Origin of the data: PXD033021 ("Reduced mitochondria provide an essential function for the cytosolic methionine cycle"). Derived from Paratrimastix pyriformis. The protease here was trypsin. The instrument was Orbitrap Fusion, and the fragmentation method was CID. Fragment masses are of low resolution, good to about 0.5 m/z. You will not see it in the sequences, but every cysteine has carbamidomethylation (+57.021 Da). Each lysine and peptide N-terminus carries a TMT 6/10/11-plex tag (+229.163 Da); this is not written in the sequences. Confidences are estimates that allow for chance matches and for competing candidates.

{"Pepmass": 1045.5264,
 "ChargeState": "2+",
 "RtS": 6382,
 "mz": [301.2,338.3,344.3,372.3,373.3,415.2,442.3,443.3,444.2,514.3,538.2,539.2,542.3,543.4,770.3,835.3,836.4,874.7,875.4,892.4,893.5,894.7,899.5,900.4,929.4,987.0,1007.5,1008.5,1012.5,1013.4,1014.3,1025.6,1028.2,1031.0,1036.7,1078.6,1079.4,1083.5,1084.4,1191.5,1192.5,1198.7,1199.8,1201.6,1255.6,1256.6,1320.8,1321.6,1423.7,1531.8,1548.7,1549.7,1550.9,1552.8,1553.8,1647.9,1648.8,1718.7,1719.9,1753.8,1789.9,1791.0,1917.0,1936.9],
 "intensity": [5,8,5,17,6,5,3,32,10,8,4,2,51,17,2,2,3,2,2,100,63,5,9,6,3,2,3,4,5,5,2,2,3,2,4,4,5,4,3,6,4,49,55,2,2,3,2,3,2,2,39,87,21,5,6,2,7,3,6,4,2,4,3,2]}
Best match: AAAVPMEIADGPAEAEYR (0.99)
Elemental formula: C88[13C]4H145N22[15N]O30S | Explained intensity: 65% | Backbone bonds with an ion: 12 of 17 | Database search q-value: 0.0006 | Species: Paratrimastix pyriformis | Observed mass: 2089.038 Da | Order taken from the database: P5-E7, P12-A13, A15-E16, Y17-R18
What each peak is:
  301.2 b1
  338.3 y2
  344.3 a2
  372.3 b2
  415.2 a3
  443.3 b3
  444.2 b3 13C
  514.3 a4
  538.2 y4
  539.2 y4 13C
  542.3 b4
  543.4 b4 13C
  835.3 y7
  875.4 y8-NH3
  892.4 y8
  893.5 y8 13C
  899.5 b7
  900.4 b7 13C
  1007.5 y9
  1012.5 b8
  1036.7 p-H2O++
  1078.6 y10
  1083.5 b9
  1191.5 y11
  1192.5 y11 13C
  1198.7 b10
  1423.7 b13
  1531.8 y14-NH3
  1548.7 y14
  1552.8 b14
  1647.9 y15
  1718.7 y16
  1789.9 y17